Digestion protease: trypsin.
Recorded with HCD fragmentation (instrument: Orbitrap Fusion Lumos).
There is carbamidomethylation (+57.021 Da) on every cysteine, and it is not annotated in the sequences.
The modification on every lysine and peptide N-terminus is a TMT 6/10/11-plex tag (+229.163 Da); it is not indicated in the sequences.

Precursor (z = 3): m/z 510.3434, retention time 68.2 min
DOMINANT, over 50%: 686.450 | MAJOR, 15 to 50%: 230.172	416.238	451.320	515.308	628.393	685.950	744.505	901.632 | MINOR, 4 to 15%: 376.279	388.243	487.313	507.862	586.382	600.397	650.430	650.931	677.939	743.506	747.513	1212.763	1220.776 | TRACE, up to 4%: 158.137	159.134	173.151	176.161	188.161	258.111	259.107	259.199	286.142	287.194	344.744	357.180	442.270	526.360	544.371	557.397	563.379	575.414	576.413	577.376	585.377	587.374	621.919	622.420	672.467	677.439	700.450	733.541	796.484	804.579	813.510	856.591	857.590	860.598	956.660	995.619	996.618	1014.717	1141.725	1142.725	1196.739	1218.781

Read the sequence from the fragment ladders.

The neutral mass of the precursor (m/z 510.3434, 3+) is 1528.008 Da.

The y ions, taken from the C-terminus, build up from water plus a proton (19.018):
y1 376.279: +357.261 = K(+229.16)
y2 733.541: +357.262 = K(+229.16)
y3 804.579: +71.038 = A
y4 901.632: +97.053 = P
y5 1014.717: +113.085 = L/I
How far from the last y ion to MH+? 514.30 = a mass that would fit E + R, or V + W, after taking off the terminal +229.16

Series: b; read from: N-terminus; start: a proton (1.007):
b1 287.194: +286.187 = G with the terminal +229.16
b2 416.238: +129.044 = E
b3 515.308: +99.070 = V
b4 628.393: +113.085 = L/I
b6 796.484: +168.091 = a mass that would fit A + P
Whole peptide (MH+, less water) minus the last b ion: 714.52 = possibly K(+229.16) + K(+229.16)

The matched peptide reads GEVLPAKK and has a calculated mass of 1527.996 Da. The ladders do not distinguish L from I.

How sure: firm
Fragment ions: 376.279 [y1], 733.541 [y2], 804.579 [y3], 901.632 [y4], 451.320 [y4++], 1014.717 [y5], 507.862 [y5++], 557.397 [y6++], 621.919 [y7++], 287.194 [b1], 416.238 [b2], 515.308 [b3], 628.393 [b4], 796.484 [b6], 577.376 [b7++], 259.199 [a1], 388.243 [a2], 487.313 [a3], 600.397 [a4], 526.360 [internal-PAK], 230.172 [tag ion], 622.420 [y7++ isotope]